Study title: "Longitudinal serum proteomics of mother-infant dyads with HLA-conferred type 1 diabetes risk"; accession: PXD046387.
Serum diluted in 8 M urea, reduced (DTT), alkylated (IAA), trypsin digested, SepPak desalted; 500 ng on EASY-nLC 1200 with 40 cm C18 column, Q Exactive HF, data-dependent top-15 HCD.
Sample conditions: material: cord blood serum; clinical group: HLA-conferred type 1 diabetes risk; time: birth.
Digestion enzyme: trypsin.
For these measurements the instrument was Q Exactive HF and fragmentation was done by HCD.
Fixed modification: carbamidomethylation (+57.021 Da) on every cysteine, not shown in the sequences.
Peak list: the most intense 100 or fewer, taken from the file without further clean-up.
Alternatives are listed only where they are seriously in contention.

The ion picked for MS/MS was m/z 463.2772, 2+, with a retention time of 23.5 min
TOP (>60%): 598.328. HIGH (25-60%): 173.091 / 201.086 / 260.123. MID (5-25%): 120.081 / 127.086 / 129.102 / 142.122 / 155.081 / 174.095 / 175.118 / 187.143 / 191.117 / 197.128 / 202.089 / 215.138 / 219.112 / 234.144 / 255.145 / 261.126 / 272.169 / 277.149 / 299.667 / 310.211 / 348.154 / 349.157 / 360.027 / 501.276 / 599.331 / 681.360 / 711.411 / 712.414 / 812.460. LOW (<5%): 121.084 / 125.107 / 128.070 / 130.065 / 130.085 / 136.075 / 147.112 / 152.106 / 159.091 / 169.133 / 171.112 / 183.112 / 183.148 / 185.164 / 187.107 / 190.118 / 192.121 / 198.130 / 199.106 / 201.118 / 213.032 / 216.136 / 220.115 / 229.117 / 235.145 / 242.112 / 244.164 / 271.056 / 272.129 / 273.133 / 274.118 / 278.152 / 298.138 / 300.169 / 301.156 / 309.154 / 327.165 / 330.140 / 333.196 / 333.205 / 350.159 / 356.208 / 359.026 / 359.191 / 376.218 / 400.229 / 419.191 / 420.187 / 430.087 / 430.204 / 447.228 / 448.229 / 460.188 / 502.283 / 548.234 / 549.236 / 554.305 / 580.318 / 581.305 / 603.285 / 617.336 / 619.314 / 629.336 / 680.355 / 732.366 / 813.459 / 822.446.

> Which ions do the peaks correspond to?
* 598.33 = y5
* 711.41 = y6
* 299.67 = y5^2
* 599.33 = y5+i
* 197.13 = b2-H2O
* 187.14 = a2
* 501.28 = y4
* 215.14 = b2
* 812.46 = y7
* 175.12 = y1
* 712.41 = y6+i
* 272.17 = y2
* 310.21 = b3-H2O
* 255.15 = y2-NH3
* 400.23 = y3
* 300.17 = y5^2+i
* 580.32 = y5-H2O
* 581.31 = y5-NH3
* 309.15 = internal PTQ-H2O
* 327.17 = internal PTQ
* 171.11 = internal PT-CO
* 813.46 = y7+i
* 356.21 = y6^2
* 502.28 = y4+i
* 199.11 = internal PT
* 198.13 = b2-H2O+i

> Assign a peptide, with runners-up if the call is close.
LTLPTQPR (firm, 99%)

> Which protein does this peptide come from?
Afamin (AFM, P43652), residues 20 to 27.